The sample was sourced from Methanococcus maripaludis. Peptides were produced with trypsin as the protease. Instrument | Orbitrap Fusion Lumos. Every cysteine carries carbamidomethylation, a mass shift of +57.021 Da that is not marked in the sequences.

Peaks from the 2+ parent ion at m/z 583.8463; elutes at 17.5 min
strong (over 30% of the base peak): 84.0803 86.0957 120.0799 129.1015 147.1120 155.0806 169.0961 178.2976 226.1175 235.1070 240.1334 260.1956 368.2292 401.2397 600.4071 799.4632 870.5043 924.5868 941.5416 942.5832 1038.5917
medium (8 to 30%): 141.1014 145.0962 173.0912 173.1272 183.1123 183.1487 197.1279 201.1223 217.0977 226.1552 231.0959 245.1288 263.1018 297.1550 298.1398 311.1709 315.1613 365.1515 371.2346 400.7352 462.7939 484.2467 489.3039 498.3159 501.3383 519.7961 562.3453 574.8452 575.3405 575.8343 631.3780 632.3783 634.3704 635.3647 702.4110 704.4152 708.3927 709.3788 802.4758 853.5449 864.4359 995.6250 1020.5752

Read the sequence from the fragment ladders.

Charge 2+ and m/z 583.8463 put the neutral mass of the precursor at 1165.678 Da.

In the y series, reading runs from the C-terminus and begins at water plus a proton (19.018):
y1 147.1120: +128.0942 = K
y2 260.1956: +113.0836 = L/I
y4 489.3039: +229.1083 = maybe Q + T; order not shown
y6 631.3780: +142.0741 = perhaps A + A
y7 702.4110: +71.0330 = A
y8 799.4632: +97.0522 = P
y9 870.5043: +71.0411 = A
y10 941.5416: +71.0373 = A
y11 1038.5917: +97.0501 = P
MH+ exceeds the last y ion by 128.09, corresponding to K

b ladder (N-terminus first), start = proton (1.007):
b2 226.1552: +225.1479 = maybe K + P; order not shown
b4 368.2292: +142.0740 = perhaps A + A
b ion 1020.5752: +652.3460 = unidentified residues
Spacing between the final b ion and MH+ minus water: 128.10 = K

Result: KPAAPA<gap 142.0741><gap 229.1083>LK, incomplete where a mass is shown. Mass does not tell L from I, so L stands for either.

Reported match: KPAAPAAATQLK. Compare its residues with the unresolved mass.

The gap of 142.0741 is AA, calculated 142.074.
The gap of 229.1083 is TQ, calculated 229.106.
Its calculated mass is 1165.682 Da, and the precursor gives 1165.678.

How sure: almost certain, 99%
Interpreted peaks: y1 +K (147.1120), y2 +L (260.1956), y4 +TQ (489.3039), y6 +AA (631.3780), y7 +A (702.4110), y8 +P (799.4632), y9 +A (870.5043), y10 +A (941.5416), y11 +P (1038.5917), y11++ (519.7961), b2 +KP (226.1552), b4 +AA (368.2292), b11 (1020.5752), y1-H2O (129.1015), y3-NH3 (371.2346), prec-H2O++ (574.8452), prec-NH3++ (575.3405), internal PAA (240.1334), internal AAPA (311.1709), imm K-NH3 (84.0803), imm L/I (86.0957)